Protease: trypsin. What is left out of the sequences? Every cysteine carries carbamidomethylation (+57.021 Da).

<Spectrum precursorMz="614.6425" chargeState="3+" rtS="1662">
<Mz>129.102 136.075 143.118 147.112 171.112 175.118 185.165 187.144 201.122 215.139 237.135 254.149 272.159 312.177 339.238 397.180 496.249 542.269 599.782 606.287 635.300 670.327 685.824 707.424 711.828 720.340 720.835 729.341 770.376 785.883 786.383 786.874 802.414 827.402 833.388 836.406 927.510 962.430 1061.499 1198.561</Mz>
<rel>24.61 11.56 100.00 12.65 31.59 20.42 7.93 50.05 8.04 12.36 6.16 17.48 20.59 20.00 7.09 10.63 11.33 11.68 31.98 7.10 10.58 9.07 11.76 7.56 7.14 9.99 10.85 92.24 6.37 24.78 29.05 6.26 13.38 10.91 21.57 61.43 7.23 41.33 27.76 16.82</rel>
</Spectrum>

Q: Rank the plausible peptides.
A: GITISTAHVEYQTEHR [very high, 99%]

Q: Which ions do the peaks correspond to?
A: 175.118 y1, 312.177 y2, 542.269 y4, 670.327 y5, 833.388 y6, 962.430 y7, 1061.499 y8, 1198.561 y9, 599.782 y9(2+), 635.300 y10(2+), 685.824 y11(2+), 729.341 y12(2+), 785.883 y13(2+), 836.406 y14(2+), 171.112 b2, 272.159 b3, 720.340 y12-18(2+), 827.402 y14-18(2+), 254.149 b3-18, 143.118 a2, 187.144 internal IT-28, 201.122 internal IS, 215.139 internal IT, 237.135 internal HV, 397.180 internal STAH, 136.075 imm(Y), 786.383 y13(2+) 13C